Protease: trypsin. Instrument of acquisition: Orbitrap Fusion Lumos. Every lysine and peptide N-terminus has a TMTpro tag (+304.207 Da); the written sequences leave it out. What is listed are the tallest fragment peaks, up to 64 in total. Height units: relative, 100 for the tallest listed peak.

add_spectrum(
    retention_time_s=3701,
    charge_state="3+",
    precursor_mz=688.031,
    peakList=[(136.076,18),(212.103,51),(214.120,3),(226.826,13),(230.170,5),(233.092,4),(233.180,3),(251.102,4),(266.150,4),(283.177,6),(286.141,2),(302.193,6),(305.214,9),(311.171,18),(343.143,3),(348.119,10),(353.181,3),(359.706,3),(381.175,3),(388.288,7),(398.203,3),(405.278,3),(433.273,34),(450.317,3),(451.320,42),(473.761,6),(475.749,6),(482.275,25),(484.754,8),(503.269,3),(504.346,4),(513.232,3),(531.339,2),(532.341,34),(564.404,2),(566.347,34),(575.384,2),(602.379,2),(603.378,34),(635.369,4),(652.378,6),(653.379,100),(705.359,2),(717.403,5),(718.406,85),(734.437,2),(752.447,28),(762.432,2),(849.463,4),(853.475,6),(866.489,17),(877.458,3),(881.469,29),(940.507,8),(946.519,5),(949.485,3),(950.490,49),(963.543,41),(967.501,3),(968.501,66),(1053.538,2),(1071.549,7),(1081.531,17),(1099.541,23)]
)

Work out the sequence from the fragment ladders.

Precursor m/z = 688.031, charge = 3+, neutral mass = 2061.071 Da.

y series (read from the C-terminus; start 19.018, water plus a proton):
y1 451.320: +432.302 = K(+304.21)
y2 566.347: +115.027 = D
y3 653.379: +87.032 = S
y4 752.447: +99.068 = V
y5 866.489: +114.042 = N
y6 963.543: +97.054 = P
MH+ - last y ion: 1098.54 = a gap, not read here

The b series goes from the N-terminus, and its starting value is a proton (1.007):
b1 433.273: +432.266 = Q with the terminal +304.21
b2 532.341: +99.068 = V
b3 603.378: +71.037 = A
b4 718.406: +115.028 = D
b5 881.469: +163.063 = Y
b6 968.501: +87.032 = S
b7 1099.541: +131.040 = M

The spectrum is assigned to QVADYSMPNVSDK, calculated mass 2061.070 Da.

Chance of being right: 99%
Labelled peaks: 136.076 is Imm-Y, 212.103 is internal PN, 214.120 is internal NV, 233.092 is internal YS-H2O, 251.102 is internal YS, 286.141 is internal VAD, 305.214 is intact tag, 311.171 is internal PNV, 343.143 is internal MPN, 398.203 is internal PNVS, 405.278 is a1, 433.273 is b1, 451.320 is y1, 473.761 is y6-NH3²⁺, 482.275 is y6²⁺, 504.346 is a2, 513.232 is internal PNVSD, 532.341 is b2, 566.347 is y2, 575.384 is a3, 603.378 is b3, 635.369 is y3-H2O, 653.379 is y3, 718.406 is b4, 734.437 is y4-H2O, 752.447 is y4, 849.463 is y5-NH3, 853.475 is a5, 866.489 is y5, 881.469 is b5, 940.507 is a6, 946.519 is y6-NH3, 950.490 is b6-H2O, 963.543 is y6, 968.501 is b6, 1071.549 is a7, 1081.531 is b7-H2O, 1099.541 is b7